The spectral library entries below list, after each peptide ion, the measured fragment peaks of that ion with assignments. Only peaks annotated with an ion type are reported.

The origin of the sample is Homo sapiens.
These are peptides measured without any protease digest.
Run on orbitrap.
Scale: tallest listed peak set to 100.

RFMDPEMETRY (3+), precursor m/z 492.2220
70.0660 : 100 (imm(P))
74.0610 : 10 (imm(T))
84.0452 : 41 (imm(E-H2O))
102.0556 : 24 (imm(E))
104.0534 : 52 (imm(M))
120.0813 : 25 (imm(F))
136.0759 : 86 (imm(Y))
182.0815 : 14 (y(1))
439.2323 : 20 (y(3))
550.2471 : 69 (b(4))
568.2705 : 17 (y(4))
647.2952 : 9 (b(5))
699.3127 : 24 (y(5))
776.3447 : 12 (b(6))
Match confidence: 99%

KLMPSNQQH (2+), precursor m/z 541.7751
84.0448 : 7 (imm(Q-NH3))
84.0813 : 74 (imm(K-NH3))
86.0966 : 7 (imm(L/I))
101.0713 : 7 (imm(Q))
101.1073 : 15 (a(1))
104.0531 : 5 (imm(M))
110.0714 : 37 (imm(H))
156.0766 : 42 (y(1))
224.1760 : 8 (b(2)-H2O)
225.1593 : 6 (b(2)-NH3)
242.1858 : 4 (b(2))
267.1086 : 4 (y(2)-NH3)
345.2305 : 7 (a(3))
355.2145 : 22 (b(3)-H2O)
355.6633 : 6 (y(6)^2)
373.2279 : 25 (b(3))
427.1957 : 7 (PSNQ internal)
526.2333 : 5 (y(4))
555.2503 : 20 (PSNQQ internal)
613.2671 : 9 (y(5))
693.2953 : 10 (y(6)-NH3)
710.3199 : 100 (y(6))
823.3514 : 6 (y(7)-H2O)
841.3566 : 42 (y(7))
Match confidence: 99%

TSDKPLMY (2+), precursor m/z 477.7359
70.0645 : 21 (imm(P))
74.0608 : 71 (a(1))
84.0815 : 32 (imm(K-NH3))
86.0972 : 27 (imm(L/I))
88.0396 : 2 (imm(D))
104.0534 : 65 (imm(M))
136.0759 : 63 (imm(Y))
161.0925 : 43 (a(2))
171.0767 : 5 (b(2)-H2O)
182.0817 : 100 (y(1))
183.1488 : 8 (PL-CO internal)
189.0872 : 25 (b(2))
211.1445 : 22 (PL internal)
244.1288 : 5 (DK internal)
286.1042 : 2 (b(3)-H2O)
304.1136 : 2 (b(3))
313.1215 : 17 (y(2))
339.2408 : 5 (KPL internal)
342.1854 : 19 (PLM internal)
432.2087 : 3 (b(4))
454.2672 : 5 (DKPL internal)
523.2604 : 26 (y(4))
529.2612 : 4 (b(5))
614.3478 : 5 (a(6))
624.3354 : 7 (b(6)-H2O)
642.3471 : 27 (b(6))
651.3552 : 5 (y(5))
755.3763 : 2 (b(7)-H2O)
766.3781 : 12 (y(6))
773.3951 : 9 (b(7))
853.4073 : 10 (y(7))
Match confidence: 99%

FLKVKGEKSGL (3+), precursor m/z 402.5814
84.0802 : 100 (imm(K-NH3))
86.0970 : 46 (imm(L/I))
102.0554 : 4 (imm(E))
120.0814 : 95 (imm(F))
132.1024 : 9 (y(1))
189.1233 : 3 (y(2))
233.1657 : 18 (a(2))
341.2562 : 5 (LKV internal)
404.2529 : 4 (y(4))
464.7738 : 4 (y(9)-NH3^2)
590.3156 : 16 (y(6))
718.4097 : 19 (y(7))
817.4819 : 10 (y(8))
945.5776 : 23 (y(9))
1058.6561 : 15 (y(10))
Match confidence: 99%

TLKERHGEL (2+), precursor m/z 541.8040
84.0446 : 2 (imm(E-H2O))
84.0817 : 19 (imm(K-NH3))
86.0972 : 12 (imm(L/I))
110.0719 : 10 (imm(H))
132.1019 : 3 (y(1))
159.0768 : 2 (GE-CO internal)
187.0719 : 2 (GE internal)
187.1445 : 83 (a(2))
215.1396 : 11 (b(2))
242.1873 : 2 (LK internal)
243.1337 : 3 (y(2)-H2O)
455.2264 : 4 (y(4))
476.2555 : 3 (b(8)^2)
611.3295 : 12 (y(5))
628.3796 : 2 (b(5))
740.3694 : 40 (y(6))
765.4398 : 2 (b(6))
822.4658 : 3 (b(7))
851.4359 : 3 (y(7)-NH3)
868.4646 : 100 (y(7))
981.5424 : 5 (y(8))
1082.5955 : 37 (precursor)
Match confidence: 99%